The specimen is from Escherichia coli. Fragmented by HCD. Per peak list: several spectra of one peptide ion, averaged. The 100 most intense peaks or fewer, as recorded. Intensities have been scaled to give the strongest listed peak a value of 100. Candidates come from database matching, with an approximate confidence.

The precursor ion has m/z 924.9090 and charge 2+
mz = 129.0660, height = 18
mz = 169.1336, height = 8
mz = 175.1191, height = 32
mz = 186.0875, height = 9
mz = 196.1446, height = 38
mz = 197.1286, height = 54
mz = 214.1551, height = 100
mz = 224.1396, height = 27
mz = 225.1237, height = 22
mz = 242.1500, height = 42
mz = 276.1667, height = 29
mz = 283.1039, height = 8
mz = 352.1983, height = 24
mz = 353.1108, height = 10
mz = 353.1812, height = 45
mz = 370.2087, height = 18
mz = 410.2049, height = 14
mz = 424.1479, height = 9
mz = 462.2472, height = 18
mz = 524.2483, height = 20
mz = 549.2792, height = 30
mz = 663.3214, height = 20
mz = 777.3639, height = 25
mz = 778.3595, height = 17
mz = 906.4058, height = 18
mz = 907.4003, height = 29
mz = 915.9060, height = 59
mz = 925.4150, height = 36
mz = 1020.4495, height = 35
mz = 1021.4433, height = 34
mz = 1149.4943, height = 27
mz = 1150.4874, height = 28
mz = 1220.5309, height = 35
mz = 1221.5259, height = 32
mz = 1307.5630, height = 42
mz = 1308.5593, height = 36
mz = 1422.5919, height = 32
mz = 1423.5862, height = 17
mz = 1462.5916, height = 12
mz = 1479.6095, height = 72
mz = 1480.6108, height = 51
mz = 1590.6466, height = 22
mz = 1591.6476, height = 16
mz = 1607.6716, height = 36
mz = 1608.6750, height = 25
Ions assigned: y1 +R (175.1191) | y2 +T (276.1667) | y3 +W (462.2472) | y4 +S (549.2792) | y5 +N (663.3214) | y6 +N (777.3639) | y7 +E (906.4058) | y8 +N (1020.4495) | y9 +E (1149.4943) | y10 +A (1220.5309) | y11 +S (1307.5630) | y12 +N[+0.9840] (1422.5919) | y13 +G (1479.6095) | y14 +Q (1607.6716) | b2 +QI (242.1500) | b3 +Q (370.2087) | y13-17 (1462.5916) | y14-17 (1590.6466) | b2-18 (224.1396) | b2-17 (225.1237) | b3-18 (352.1983) | b3-17 (353.1812) | b4-17 (410.2049) | b5-18 (524.2483) | a2 (214.1551) | precursor-18^2 (915.9060) | int. QG (186.0875) | y6 13C (778.3595) | y8 13C (1021.4433) | y9 13C (1150.4874) | y10 13C (1221.5259) | y11 13C (1308.5593) | y12 13C (1423.5862) | y13 13C (1480.6108) | y14-17 13C (1591.6476) | y14 13C (1608.6750)
Matches:
  QIQGN[+0.9840]SAENENNSWTR, probability 0.99
Modified residues: deamidation on N5
Elemental formula: C74H113N25O31
Calculated mass: 1847.8034 Da
Intensity explained: 84%
Cleavages seen: 14 of 15
From protein: Outer membrane porin C (ompC, P06996)
Protein's organism: Escherichia coli